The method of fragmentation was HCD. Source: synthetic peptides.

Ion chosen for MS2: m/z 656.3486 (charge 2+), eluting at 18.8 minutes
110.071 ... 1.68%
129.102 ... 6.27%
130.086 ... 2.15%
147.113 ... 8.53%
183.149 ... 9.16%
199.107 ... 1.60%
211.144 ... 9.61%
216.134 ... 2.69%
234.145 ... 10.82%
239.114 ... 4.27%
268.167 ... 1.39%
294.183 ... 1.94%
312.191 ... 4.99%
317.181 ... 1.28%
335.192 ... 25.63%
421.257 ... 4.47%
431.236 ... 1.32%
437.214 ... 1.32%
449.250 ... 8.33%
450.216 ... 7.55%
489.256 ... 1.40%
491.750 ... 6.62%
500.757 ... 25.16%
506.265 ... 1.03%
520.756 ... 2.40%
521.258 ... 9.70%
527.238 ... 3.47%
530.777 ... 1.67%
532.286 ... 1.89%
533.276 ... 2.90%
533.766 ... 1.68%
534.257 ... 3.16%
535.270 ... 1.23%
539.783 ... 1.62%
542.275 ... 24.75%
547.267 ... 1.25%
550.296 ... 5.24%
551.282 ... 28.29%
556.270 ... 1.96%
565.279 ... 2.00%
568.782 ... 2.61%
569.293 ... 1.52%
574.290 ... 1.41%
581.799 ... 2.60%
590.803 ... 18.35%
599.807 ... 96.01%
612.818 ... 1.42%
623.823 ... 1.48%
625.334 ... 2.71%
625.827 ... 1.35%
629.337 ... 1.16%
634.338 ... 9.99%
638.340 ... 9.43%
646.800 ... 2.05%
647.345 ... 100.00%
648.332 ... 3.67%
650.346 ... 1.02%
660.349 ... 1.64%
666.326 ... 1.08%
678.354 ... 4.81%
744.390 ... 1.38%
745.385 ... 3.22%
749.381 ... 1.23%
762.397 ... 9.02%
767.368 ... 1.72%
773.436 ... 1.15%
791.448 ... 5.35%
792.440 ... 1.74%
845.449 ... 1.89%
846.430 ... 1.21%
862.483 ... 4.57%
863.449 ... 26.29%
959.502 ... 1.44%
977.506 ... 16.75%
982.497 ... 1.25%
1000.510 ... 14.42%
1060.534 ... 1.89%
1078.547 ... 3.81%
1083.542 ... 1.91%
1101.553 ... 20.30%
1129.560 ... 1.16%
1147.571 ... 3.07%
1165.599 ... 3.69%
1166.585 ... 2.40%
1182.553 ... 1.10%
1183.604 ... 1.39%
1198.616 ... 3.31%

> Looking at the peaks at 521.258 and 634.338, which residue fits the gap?
The spacing of 113.080 matches leucine or isoleucine (L/I), whose residue mass is 113.084.

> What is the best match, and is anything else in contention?
LPTHTQLADTSK (0.99)

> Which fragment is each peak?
{"147.113": "y1", "234.145": "y2", "335.192": "y3", "450.216": "y4", "521.258": "y5", "634.338": "y6", "762.397": "y7", "863.449": "y8", "1000.510": "y9", "500.757": "y9++", "1101.553": "y10", "551.282": "y10++", "1198.616": "y11", "599.807": "y11++", "211.144": "b2", "312.191": "b3", "449.250": "b4", "550.296": "b5", "678.354": "b6", "791.448": "b7", "862.483": "b8", "977.506": "b9", "489.256": "b9++", "1078.547": "b10", "539.783": "b10++", "1165.599": "b11", "129.102": "y1-H2O", "130.086": "y1-NH3", "216.134": "y2-H2O", "317.181": "y3-H2O", "744.390": "y7-H2O", "745.385": "y7-NH3", "846.430": "y8-NH3", "982.497": "y9-H2O", "491.750": "y9-H2O++", "1083.542": "y10-H2O", "542.275": "y10-H2O++", "590.803": "y11-H2O++", "294.183": "b3-H2O", "431.236": "b4-H2O", "532.286": "b5-H2O", "660.349": "b6-H2O", "773.436": "b7-H2O", "845.449": "b8-NH3", "959.502": "b9-H2O", "1060.534": "b10-H2O", "530.777": "b10-H2O++", "1147.571": "b11-H2O", "574.290": "b11-H2O++", "183.149": "a2", "421.257": "a4", "647.345": "parent-H2O++", "199.107": "int. PT", "239.114": "int. TH", "437.214": "int. PTHT", "110.071": "imm(H)"}

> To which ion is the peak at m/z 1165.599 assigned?
m/z 1165.599 is due to b11, that is, the first 11 residues (LPTHTQLADTS), charge 1+.